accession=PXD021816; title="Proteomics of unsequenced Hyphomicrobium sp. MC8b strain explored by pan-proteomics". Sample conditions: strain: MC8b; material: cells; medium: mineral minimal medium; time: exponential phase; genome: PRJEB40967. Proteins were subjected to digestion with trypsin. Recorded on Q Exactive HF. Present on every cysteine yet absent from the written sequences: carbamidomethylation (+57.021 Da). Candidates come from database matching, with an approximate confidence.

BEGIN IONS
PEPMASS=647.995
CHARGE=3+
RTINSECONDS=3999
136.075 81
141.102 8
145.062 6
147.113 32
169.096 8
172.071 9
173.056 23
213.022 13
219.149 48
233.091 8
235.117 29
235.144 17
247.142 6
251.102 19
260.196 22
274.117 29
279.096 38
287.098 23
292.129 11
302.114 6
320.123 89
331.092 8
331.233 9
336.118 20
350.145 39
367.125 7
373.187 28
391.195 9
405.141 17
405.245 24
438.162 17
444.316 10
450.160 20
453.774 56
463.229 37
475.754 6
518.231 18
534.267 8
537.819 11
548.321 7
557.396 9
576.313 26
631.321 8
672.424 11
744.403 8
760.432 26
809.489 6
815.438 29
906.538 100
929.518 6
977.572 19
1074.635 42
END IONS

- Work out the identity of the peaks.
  {"y1": 147.113, "y2": 260.196, "y3": 331.233, "y4": 444.316, "y5": 557.396, "y6": 672.424, "y7": 809.489, "y7++": 405.245, "y8": 906.538, "y8++": 453.774, "y9": 977.572, "y10": 1074.635, "y10++": 537.819, "b2": 173.056, "b3": 320.123, "b3-H2O": 302.114, "a2": 145.062, "a3": 292.129, "int PA-CO": 141.102, "int PA": 169.096, "int GN": 172.071, "int FV-CO": 219.149, "int PH": 235.117, "int FV": 247.142, "int YD-CO": 251.102, "int YD": 279.096, "int DGN": 287.098, "int YDG": 336.118, "int PHD": 350.145, "int YDGN": 450.160, "int PHDI": 463.229, "int PAPHD": 518.231, "int PHDIL": 576.313, "int PAPHDI": 631.321, "imm Y": 136.075}

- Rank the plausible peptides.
  GDFVYDGNPAPHDILAIK
Posterior probability: 0.99

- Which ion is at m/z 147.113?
  That's y1 at m/z 147.113, in other words the last residue (K), charge 1+.

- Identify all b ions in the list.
  b2 and b3.

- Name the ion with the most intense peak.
  For m/z 906.538, the assignment is y8: the last 8 residues (PHDILAIK), charge 1+.

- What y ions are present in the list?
  y1, y2, y3, y4, y5, y6, y7, y8, y9 and y10.